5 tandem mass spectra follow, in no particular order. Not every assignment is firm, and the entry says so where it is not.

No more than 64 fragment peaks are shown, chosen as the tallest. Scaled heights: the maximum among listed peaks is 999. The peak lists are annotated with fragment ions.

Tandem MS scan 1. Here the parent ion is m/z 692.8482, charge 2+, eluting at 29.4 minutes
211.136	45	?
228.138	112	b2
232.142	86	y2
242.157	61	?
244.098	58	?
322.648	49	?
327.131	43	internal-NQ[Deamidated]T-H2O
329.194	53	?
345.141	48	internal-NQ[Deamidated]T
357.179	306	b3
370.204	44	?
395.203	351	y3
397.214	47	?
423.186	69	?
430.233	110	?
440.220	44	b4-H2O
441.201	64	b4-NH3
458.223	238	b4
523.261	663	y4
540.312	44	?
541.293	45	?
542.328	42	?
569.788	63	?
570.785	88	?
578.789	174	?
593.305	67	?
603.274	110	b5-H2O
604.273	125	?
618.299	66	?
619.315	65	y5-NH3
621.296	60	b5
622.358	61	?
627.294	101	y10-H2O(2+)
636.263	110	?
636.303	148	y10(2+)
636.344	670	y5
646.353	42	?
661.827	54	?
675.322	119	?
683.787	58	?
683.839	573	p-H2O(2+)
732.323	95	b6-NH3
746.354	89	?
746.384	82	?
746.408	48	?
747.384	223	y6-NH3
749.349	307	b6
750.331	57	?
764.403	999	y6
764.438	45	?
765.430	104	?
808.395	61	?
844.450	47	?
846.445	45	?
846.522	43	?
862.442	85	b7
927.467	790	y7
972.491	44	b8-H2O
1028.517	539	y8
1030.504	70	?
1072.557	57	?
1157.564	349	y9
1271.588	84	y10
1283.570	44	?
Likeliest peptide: INQ[Deamidated]TYQLQYGR, probability 0.60; else IN[Deamidated]QTYQLQYGR, probability 0.40
These differ only in where the modification sits.
Source protein: Annexin A4 (ANXA4, P13214); Neutral mass: 1383.682 Da

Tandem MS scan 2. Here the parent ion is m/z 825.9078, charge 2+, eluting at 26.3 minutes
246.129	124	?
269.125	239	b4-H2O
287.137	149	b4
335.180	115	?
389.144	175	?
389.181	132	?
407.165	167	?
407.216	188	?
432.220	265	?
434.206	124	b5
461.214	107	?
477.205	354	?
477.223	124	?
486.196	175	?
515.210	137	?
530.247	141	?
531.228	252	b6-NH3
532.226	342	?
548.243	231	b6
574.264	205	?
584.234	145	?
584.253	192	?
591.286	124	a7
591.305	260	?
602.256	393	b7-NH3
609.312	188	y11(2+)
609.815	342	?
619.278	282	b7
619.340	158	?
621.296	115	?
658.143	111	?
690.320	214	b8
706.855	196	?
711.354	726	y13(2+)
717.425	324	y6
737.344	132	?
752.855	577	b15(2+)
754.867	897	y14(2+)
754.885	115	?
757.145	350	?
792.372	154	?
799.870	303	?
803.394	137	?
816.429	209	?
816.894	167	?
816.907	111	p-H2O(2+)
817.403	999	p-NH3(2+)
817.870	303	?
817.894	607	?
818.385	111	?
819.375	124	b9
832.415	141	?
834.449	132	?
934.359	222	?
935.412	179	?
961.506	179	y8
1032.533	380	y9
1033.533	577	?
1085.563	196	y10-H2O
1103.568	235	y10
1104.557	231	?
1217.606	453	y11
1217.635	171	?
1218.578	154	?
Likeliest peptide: AASGFNAAEDAQ[Deamidated]TLRK, probability 0.95
Explained intensity: 46%; Source protein: Annexin A4 (ANXA4, P13214); Neutral mass: 1649.801 Da

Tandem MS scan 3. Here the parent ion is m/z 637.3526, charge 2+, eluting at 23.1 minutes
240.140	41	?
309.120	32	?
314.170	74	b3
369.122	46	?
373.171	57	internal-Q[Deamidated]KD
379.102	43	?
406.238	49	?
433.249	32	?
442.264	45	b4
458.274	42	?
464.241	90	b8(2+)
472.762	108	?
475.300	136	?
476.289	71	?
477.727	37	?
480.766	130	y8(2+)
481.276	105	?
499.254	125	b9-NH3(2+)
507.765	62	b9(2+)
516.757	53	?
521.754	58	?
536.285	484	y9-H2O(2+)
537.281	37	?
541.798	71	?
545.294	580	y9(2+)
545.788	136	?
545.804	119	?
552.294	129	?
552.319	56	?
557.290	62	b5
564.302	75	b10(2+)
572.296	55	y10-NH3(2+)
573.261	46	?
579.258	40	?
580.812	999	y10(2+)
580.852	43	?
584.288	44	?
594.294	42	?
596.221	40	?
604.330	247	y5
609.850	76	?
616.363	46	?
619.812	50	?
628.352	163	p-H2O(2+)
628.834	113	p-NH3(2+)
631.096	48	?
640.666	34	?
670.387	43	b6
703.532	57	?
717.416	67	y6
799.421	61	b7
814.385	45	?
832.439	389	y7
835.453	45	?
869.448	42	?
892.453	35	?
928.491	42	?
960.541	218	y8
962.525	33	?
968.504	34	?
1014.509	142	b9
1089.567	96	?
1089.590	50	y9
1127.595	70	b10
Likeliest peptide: IAQ[Deamidated]KDIEQSIK, probability 0.99
Explained intensity: 65%; Source protein: Annexin A4 (ANXA4, P13214); Neutral mass: 1272.691 Da

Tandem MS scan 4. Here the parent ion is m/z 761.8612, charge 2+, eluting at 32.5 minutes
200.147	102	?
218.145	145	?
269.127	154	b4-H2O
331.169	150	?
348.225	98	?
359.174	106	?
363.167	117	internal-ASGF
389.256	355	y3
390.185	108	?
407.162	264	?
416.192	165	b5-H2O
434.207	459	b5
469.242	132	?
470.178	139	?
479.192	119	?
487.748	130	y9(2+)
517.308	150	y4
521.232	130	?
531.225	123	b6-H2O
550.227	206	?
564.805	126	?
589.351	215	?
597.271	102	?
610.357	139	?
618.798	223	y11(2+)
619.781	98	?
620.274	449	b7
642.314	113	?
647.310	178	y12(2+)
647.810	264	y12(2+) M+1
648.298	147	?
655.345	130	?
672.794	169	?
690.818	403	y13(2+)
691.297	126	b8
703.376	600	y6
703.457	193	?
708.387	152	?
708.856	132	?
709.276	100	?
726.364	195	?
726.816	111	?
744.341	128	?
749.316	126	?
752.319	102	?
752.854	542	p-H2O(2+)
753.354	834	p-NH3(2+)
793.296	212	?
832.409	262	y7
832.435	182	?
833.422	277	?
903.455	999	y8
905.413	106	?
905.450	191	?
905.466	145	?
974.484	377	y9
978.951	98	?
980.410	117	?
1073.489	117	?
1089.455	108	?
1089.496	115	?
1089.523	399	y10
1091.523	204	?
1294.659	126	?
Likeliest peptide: AASGFN[Deamidated]AAEDAQTLR, probability 0.99
Explained intensity: 54%; Source protein: Annexin A4 (ANXA4, P13214); Neutral mass: 1521.708 Da

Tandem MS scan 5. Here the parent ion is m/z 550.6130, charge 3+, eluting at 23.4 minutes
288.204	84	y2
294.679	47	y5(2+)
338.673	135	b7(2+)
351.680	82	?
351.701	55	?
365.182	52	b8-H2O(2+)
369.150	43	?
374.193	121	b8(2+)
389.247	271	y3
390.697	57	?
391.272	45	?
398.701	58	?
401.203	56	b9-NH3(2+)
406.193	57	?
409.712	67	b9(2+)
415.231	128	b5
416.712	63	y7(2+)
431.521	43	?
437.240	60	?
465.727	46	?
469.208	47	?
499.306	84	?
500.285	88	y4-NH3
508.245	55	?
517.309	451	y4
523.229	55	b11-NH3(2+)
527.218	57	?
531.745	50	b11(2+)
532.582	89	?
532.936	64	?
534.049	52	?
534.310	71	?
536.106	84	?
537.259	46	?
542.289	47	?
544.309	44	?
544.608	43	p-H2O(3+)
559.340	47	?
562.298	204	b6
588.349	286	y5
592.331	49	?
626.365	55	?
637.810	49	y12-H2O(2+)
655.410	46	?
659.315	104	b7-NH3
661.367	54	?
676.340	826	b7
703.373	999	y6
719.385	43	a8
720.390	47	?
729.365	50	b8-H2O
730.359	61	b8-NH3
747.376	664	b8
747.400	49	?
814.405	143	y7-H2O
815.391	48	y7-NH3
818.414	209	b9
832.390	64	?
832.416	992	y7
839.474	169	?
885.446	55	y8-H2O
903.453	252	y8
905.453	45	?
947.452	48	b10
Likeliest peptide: KAASGFNAAEDAQTLR, probability 0.99
Explained intensity: 78%; Source protein: Annexin A4 (ANXA4, P13214); Neutral mass: 1648.817 Da; Peptide ends: one end was not made by the enzyme

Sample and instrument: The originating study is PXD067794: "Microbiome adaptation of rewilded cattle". The sample was prepared from Bos taurus. Sample conditions: material: feces; setting: rewilded free-ranging herd, forest and coastal foraging; extract: microbial cell protein, in-gel tryptic digest. Protein digestion was performed with trypsin. Instrument used: timsTOF Pro.